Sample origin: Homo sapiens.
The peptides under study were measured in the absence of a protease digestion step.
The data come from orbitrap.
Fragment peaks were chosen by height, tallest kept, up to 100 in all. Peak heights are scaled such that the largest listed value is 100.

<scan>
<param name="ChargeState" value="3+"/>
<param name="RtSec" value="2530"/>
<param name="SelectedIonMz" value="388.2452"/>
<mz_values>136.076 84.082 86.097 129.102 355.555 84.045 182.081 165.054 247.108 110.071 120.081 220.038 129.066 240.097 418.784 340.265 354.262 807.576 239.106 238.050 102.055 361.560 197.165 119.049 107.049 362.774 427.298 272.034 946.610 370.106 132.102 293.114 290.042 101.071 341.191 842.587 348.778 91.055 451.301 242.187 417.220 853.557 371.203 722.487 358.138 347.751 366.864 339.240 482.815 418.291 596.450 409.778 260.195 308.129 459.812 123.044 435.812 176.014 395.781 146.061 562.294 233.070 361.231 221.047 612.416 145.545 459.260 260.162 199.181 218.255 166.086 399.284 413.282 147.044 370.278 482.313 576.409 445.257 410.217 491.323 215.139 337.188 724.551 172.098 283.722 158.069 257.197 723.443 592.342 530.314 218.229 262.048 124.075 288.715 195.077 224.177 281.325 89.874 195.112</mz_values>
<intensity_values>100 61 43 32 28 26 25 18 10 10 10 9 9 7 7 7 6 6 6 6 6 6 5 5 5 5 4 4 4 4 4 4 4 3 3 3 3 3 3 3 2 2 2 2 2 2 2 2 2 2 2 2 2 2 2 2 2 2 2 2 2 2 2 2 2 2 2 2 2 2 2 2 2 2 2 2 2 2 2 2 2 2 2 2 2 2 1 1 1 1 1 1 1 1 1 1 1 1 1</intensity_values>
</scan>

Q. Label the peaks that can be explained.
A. 182.08 [y1 +Y] | 242.19 [b2 +KL] | 370.28 [b3 +K] | 724.55 [b6 +KLI] | 362.77 [b6(2+)] | 427.30 [b7(2+) +E] | 491.32 [b8(2+) +Q] | 293.11 [y2-NH3] | 224.18 [b2-H2O] | 354.26 [b6-NH3(2+)] | 418.29 [b7-H2O(2+)] | 418.78 [b7-NH3(2+)] | 482.31 [b8-H2O(2+)] | 482.82 [b8-NH3(2+)] | 84.05 [Imm-E-H2O] | 84.08 [Imm-K-NH3] | 86.10 [Imm-L/I] | 101.07 [Imm-Q] | 102.06 [Imm-E] | 136.08 [Imm-Y]

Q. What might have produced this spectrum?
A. KLKKLIEQY, 95%

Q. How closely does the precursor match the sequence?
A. Compared with the calculated m/z (388.2447), the error amounts to +1.4 ppm.